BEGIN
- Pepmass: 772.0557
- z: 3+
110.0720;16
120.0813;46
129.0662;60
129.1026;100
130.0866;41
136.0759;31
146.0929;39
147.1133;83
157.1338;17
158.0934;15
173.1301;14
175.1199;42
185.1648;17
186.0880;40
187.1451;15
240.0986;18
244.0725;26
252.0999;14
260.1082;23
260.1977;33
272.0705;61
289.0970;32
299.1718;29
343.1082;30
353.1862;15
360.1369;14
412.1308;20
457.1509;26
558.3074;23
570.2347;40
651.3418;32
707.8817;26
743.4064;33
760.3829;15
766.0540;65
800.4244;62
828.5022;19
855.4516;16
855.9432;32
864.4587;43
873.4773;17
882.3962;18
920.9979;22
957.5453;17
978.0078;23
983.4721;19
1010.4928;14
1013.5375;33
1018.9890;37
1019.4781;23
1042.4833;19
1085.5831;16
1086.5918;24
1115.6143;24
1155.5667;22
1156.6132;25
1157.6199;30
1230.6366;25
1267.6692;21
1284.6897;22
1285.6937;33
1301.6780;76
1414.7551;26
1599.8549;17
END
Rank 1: QC[+57.0215]ANLQNAIADAEQ[+0.9840]RGELALK, probability 0.90
Explained intensity: 63%
Backbone bonds with an ion: 12 of 20
Protein's organism: Homo sapiens
Precursor neutral mass: 2313.145 Da
Stretches of unproven order: Q1-C2, A12-A19
Fragment annotation:
129.1026,y_1-18
130.0866,y_1-17
147.1133,y_1
158.0934,internal-AN-28
186.0880,internal-AN
260.1977,y_2
272.0705,b_2-17
289.0970,b_2
299.1718,internal-ANL
343.1082,b_3-17
360.1369,b_3
457.1509,b_4-17
558.3074,y_10(2+)
570.2347,b_5-17
651.3418,y_12(2+)
707.8817,y_13(2+)
743.4064,y_14(2+)
766.0540,parent-18(3+)
800.4244,y_15(2+)
855.4516,y_16-18(2+)
855.9432,y_16-17(2+)
864.4587,y_16(2+)
882.3962,b_8-18
920.9979,y_17(2+)
978.0078,y_18(2+)
983.4721,b_18-18(2+)
1013.5375,y_19(2+)
1018.9890,b_19-18(2+)
1019.4781,b_19-17(2+)
1115.6143,y_10
1230.6366,y_11
1301.6780,y_12
1414.7551,y_13
1599.8549,y_15

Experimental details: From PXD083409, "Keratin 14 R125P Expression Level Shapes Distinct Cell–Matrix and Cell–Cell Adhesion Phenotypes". Source species: Homo sapiens. Digestion of the proteins employed trypsin. Tandem mass spectra were obtained on Q Exactive HF.